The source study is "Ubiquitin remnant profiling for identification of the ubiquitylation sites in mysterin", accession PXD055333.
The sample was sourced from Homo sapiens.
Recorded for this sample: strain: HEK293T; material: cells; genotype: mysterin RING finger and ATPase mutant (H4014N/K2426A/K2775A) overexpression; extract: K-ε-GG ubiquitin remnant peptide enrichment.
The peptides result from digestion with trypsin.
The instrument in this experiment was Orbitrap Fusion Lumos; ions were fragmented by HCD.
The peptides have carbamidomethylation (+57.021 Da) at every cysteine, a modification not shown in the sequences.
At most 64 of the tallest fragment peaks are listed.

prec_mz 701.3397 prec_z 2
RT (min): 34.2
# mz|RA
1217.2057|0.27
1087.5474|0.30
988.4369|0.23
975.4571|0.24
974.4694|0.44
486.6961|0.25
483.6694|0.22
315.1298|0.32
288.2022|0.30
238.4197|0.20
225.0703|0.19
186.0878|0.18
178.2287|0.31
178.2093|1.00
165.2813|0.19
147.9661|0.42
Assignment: NAELEK[+114.0429]DAQNR
Assignment confidence: very likely
Mass error: +0.3 ppm | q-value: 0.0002 | Protein match: Transcriptional regulator QRICH1 (QRICH1, Q2TAL8) | Protein's organism: Homo sapiens | Residues the ladder does not order: N1-A2, E5-R11
Ion assignments: {"974.4694": "y7", "1087.5474": "y8 +L", "186.0878": "b2 +NA", "315.1298": "b3 +E"}